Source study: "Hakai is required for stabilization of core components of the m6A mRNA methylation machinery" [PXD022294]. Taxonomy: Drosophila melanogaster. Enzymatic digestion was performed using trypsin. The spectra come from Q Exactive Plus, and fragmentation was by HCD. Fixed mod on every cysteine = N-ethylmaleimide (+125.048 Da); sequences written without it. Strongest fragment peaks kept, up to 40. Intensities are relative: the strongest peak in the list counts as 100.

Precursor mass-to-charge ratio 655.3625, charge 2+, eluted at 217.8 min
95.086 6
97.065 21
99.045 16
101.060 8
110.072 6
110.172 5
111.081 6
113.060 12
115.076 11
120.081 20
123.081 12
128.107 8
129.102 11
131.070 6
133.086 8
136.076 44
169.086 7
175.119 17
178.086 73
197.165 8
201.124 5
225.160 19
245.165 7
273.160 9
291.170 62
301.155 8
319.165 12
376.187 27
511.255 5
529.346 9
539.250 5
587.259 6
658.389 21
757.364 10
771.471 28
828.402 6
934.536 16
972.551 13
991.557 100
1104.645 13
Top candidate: [Acetyl]-YLGYLEQLLR - probable, 85%
Molecular formula: C62H96N14O17 | Calculated monoisotopic mass: 1308.7078 Da | Explained intensity: 64% | Bond coverage: 7 of 9 | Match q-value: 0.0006 | Order not shown by the fragments: Q7-L9
Assigned peaks:
95.086 6 none
97.065 21 none
99.045 16 none
101.060 8 none
110.072 6 none
110.172 5 none
111.081 6 none
113.060 12 none
115.076 11 none
120.081 20 none
123.081 12 none
128.107 8 none
129.102 11 none
131.070 6 none
133.086 8 none
136.076 44 immonium Y
169.086 7 none
175.119 17 y1+
178.086 73 a1+
197.165 8 none
201.124 5 none
225.160 19 none
245.165 7 none
273.160 9 none
291.170 62 a2+
301.155 8 b2-H2O+
319.165 12 b2+
376.187 27 b3+
511.255 5 a4+
529.346 9 y4+
539.250 5 b4+
587.259 6 none
658.389 21 y5+
757.364 10 none
771.471 28 y6+
828.402 6 none
934.536 16 y7+
972.551 13 none
991.557 100 y8+
1104.645 13 y9+